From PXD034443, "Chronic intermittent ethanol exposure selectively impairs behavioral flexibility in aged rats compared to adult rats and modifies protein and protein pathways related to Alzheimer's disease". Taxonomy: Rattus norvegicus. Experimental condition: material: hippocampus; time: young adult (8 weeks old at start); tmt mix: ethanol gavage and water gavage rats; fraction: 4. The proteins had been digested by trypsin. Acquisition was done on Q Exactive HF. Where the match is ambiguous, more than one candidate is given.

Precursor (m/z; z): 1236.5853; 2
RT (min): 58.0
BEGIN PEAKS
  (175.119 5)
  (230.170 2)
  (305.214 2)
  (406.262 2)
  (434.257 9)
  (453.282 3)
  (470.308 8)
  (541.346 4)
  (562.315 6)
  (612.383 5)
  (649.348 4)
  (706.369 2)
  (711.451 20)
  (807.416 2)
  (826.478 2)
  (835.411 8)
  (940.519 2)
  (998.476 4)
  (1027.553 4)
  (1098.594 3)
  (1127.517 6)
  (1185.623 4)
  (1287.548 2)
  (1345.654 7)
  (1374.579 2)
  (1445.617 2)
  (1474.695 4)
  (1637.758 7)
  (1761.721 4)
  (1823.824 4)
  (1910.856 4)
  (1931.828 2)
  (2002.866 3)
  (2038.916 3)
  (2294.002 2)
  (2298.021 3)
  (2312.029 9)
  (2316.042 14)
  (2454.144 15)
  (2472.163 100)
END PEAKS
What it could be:
1. (tmtpro)-EQSGEYEC(cam)SASNDVAAPVVR (0.99)
PTMs: a TMTpro tag on the N-terminus and carbamidomethylation on C8
Molecular formula: C96[13C]7H163N27[15N]2O39S
Precursor mass error: +0.1 ppm
Matched intensity: 85%
Cleavages seen: 17 of 19
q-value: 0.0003
Precursor neutral mass: 2471.156 Da
Assigned peaks: 175.12 = y1; 470.31 = y4; 541.35 = y5; 612.38 = y6; 711.45 = y7; 826.48 = y8; 940.52 = y9; 1027.55 = y10; 1098.59 = y11; 1185.62 = y12; 1345.65 = y13; 1474.70 = y14; 1637.76 = y15; 1823.82 = y17; 1910.86 = y18; 2038.92 = y19; 434.26 = b1; 562.32 = b2; 649.35 = b3; 706.37 = b4; 835.41 = b5; 998.48 = b6; 1127.52 = b7; 1287.55 = b8; 1374.58 = b9; 1445.62 = b10; 1761.72 = b13; 1931.83 = b15; 2002.87 = b16; 453.28 = y4-NH3; 406.26 = a1; 807.42 = a5; 2472.16 = p; 305.21 = cleaved tag